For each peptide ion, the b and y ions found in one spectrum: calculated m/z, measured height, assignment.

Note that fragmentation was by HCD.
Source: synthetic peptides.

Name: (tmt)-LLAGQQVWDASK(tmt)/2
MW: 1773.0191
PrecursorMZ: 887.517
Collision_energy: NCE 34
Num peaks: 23
343.254 74 b1
376.276 29 y1
456.338 66 b2
463.308 27 y2
527.375 52 b3
534.345 100 y3
584.397 19 b4
649.372 30 y4
712.456 26 b5
716.393 2 y11++
835.451 51 y5
840.514 38 b6
934.520 22 y6
939.582 33 b7
1062.578 14 y7
1125.662 8 b8
1190.637 4 y8
1240.689 31 b9
1247.658 24 y9
1311.726 6 b10
1318.695 20 y10
1398.758 3 b11
1431.779 12 y11

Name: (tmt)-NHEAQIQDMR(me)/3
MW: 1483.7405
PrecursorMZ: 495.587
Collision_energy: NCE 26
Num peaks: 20
189.135 7 y1
241.140 18 b2++
305.661 59 b3++
320.175 65 y2
338.676 8 y5++
341.180 49 b4++
344.213 4 b1
405.209 100 b5++
435.202 15 y3
461.751 15 b6++
481.272 23 b2
525.780 9 b7++
563.261 48 y4
583.294 35 b8++
610.315 12 b3
676.345 36 y5
681.352 23 b4
804.403 25 y6
809.410 10 b5
875.440 23 y7

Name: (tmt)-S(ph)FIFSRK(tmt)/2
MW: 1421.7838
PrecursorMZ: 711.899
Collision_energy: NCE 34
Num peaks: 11
376.276 100 y1
383.742 6 y4++
397.169 16 b1
440.284 4 y5++
513.819 33 y6++
532.377 4 y2
619.409 13 y3
657.321 5 b3
766.477 20 y4
879.561 11 y5
1026.630 15 y6

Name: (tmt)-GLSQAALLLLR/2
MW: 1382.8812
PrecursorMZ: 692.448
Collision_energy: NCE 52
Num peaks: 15
175.119 100 y1
287.192 61 b1
288.203 16 y2
400.276 31 b2
401.287 9 y3
487.308 23 b3
514.371 3 y4
615.366 57 b4
627.455 2 y5
686.403 56 b5
698.492 2 y6
757.441 48 b6
769.529 2 y7
870.525 10 b7
984.620 1 y9

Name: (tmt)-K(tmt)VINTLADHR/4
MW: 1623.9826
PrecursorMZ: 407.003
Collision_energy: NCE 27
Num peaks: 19
156.593 2 y2++
175.119 12 y1
214.106 2 y3++
249.625 5 y4++
306.167 2 y5++
312.178 57 y2
343.752 16 b2++
356.690 1 y6++
400.294 27 b3++
427.205 12 y3
457.315 73 b4++
484.298 1 b9+++
498.242 53 y4
507.839 100 b5++
564.381 8 b6++
599.900 1 b7++
611.326 6 y5
657.413 2 b8++
712.374 1 y6

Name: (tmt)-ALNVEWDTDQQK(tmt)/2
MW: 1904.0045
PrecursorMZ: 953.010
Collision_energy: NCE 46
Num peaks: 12
301.207 100 b1
376.276 27 y1
414.291 51 b2
504.334 10 y2
528.334 84 b3
627.403 17 b4
632.393 11 y3
747.420 3 y4
756.445 19 b5
848.468 4 y5
963.494 2 y6
1057.552 3 b7

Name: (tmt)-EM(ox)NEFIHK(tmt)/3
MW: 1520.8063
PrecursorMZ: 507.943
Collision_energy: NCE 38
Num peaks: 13
257.171 100 y2++
313.713 9 y3++
359.213 10 b1
376.276 68 y1
387.247 3 y4++
506.248 7 b2
513.335 68 y2
620.291 10 b3
626.419 10 y3
749.334 14 b4
773.487 2 y4
896.402 7 b5
1009.486 1 b6

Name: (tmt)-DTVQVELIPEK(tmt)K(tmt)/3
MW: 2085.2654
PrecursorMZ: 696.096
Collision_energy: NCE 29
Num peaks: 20
345.197 4 b1
367.270 14 y2++
376.276 7 y1
480.318 97 y4++
536.860 14 y5++
545.313 13 b3
593.402 16 y6++
657.924 9 y7++
673.372 21 b4
707.458 8 y8++
771.487 11 y9++
772.440 15 b5
821.021 9 y10++
856.006 9 b11++
871.545 10 y11++
901.483 47 b6
959.629 100 y4
1014.567 36 b7
1072.713 7 y5
1127.651 30 b8

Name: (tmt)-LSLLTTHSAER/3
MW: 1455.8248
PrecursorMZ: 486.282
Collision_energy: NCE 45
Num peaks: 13
175.119 60 y1
300.148 8 y5++
304.162 5 y2
343.254 32 b1
375.199 13 y3
430.286 100 b2
462.231 58 y4
543.370 76 b3
599.290 22 y5
656.454 21 b4
700.337 12 y6
757.502 6 b5
801.385 9 y7

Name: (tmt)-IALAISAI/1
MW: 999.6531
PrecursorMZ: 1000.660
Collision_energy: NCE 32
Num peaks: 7
343.254 30 b1
414.291 51 b2
527.375 58 b3
598.413 100 b4
711.497 42 b5
798.529 21 b6
869.566 6 b7

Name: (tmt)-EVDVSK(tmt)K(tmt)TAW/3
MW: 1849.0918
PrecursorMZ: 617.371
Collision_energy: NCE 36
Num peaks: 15
205.097 6 y1
359.213 43 b1
458.281 20 b2
546.352 12 y5++
558.837 16 b6++
573.308 100 b3
589.869 14 y6++
639.403 99 y7++
672.377 16 b4
696.916 25 y8++
734.440 17 y4
746.450 56 y9++
759.409 9 b5
1116.667 7 b6
1178.730 8 y6

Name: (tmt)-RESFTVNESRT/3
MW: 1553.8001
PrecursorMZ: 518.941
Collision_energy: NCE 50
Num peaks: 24
120.066 19 y1
193.639 71 b1++
258.161 47 b2++
276.167 16 y2
301.677 48 b3++
363.199 100 y3
375.211 25 b4++
386.271 19 b1
425.735 61 b5++
475.269 20 b6++
492.241 20 y4
515.314 9 b2
532.290 32 b7++
596.812 3 b8++
602.346 12 b3
606.284 46 y5
640.328 4 b9++
705.353 32 y6
749.414 9 b4
850.462 12 b5
949.530 3 b6
953.469 2 y8
1040.501 2 y9
1063.573 4 b7